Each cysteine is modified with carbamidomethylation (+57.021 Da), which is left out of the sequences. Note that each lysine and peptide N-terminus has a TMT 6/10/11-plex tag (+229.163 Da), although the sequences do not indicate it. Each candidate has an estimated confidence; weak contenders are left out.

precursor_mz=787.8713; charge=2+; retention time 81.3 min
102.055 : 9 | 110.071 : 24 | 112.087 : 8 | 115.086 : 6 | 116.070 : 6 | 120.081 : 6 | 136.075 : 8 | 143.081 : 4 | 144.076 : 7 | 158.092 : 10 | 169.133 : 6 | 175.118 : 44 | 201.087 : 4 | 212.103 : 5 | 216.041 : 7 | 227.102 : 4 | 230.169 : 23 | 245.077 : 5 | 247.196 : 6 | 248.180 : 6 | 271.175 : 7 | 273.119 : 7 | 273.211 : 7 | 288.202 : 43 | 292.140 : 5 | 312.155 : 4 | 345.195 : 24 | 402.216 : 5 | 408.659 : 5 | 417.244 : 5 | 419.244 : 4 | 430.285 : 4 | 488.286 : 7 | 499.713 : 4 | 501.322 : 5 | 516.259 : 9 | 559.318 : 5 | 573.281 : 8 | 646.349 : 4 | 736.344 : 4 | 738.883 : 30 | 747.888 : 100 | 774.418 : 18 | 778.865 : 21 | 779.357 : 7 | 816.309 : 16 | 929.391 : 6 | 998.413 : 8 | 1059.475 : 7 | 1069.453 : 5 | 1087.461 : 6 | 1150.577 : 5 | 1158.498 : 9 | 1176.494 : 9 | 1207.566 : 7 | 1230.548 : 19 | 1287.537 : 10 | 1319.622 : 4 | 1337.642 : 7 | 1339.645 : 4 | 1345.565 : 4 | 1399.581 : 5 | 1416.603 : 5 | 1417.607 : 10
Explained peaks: E immonium (102.06), R-NH3 immonium (112.09), internal AA-CO (115.09), Y immonium (136.08), internal AA (143.08), y1-NH3 (158.09), y1 (175.12), internal AE (201.09), Y(ph) immonium (216.04), tag ion (230.17), y2-NH3 (271.18), y2 (288.20), b1 (345.20), b2 (402.22), y3 (417.24), b3 (516.26), y5 (559.32), b4 (573.28), y6 (646.35), p-H3PO4++ (738.88), p-H2O++ (778.87), p-NH3++ (779.36), b5 (816.31), b6 (929.39), b7-H2O (998.41), y9 (1059.48), b8-H2O (1069.45), b8 (1087.46), b9 (1158.50), y11 (1230.55), b10 (1287.54)
Leading candidate: DGNGY[+79.9663]ISAAELR
Assignment confidence: confident, 99%
Modified residues: phosphorylation on Y5
Molecular formula: C61[13C]4H105N17[15N]O25P
Calculated mass: 1573.7340 Da
Error: -3.8 ppm
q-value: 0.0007
Neutral mass: 1573.728 Da

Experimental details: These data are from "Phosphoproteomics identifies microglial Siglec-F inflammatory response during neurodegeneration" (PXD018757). The analysed material came from Mus musculus. Conditions of this sample: method: TMT labelled, phosphopeptide enrichment, LC-MS/MS; extract: phosphotyrosine enrichment. Proteolysis: trypsin. Tandem mass spectra were obtained by HCD.